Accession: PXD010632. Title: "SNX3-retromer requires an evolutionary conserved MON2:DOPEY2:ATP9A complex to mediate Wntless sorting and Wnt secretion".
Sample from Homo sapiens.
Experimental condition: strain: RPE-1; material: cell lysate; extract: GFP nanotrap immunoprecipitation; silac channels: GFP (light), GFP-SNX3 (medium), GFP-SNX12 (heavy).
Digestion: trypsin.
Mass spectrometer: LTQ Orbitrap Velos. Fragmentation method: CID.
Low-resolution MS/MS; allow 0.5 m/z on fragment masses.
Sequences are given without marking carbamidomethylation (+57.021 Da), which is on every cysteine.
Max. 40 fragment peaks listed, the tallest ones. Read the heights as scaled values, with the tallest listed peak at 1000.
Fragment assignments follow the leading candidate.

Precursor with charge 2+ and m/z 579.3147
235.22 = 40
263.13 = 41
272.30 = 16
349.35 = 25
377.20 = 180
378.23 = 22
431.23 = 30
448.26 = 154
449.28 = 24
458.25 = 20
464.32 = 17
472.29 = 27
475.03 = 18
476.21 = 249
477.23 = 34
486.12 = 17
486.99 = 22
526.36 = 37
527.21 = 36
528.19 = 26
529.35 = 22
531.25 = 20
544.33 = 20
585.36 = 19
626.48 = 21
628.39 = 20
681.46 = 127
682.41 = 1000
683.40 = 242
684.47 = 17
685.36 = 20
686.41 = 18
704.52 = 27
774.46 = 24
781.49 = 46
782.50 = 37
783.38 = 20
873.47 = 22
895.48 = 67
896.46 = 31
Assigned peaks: 235.22 [a2]; 263.13 [b2]; 377.20 [b3]; 378.23 [b3+i]; 448.26 [a4 or y8^2]; 458.25 [b4-18]; 472.29 [y4]; 476.21 [b4]; 477.23 [b4+i]; 682.41 [y6]; 683.40 [y6+i]; 781.49 [y7]; 895.48 [y8]; 896.46 [y8+i]
Interpretation: DFNVPLSISR(+10) (0.99)
Mods: a heavy SILAC label on R10 | Chemical formula: C45[13C]6H82N10[15N]4O16 | Calculated monoisotopic mass: 1156.6116 Da | Mass error: +2.8 ppm | Intensity explained: 75% | Backbone bonds with an ion: 4 of 9 | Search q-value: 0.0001 | Protein: PDZ and LIM domain protein 7 (PDLIM7, Q9NR12) | Position in protein: 23-32 | Organism: Homo sapiens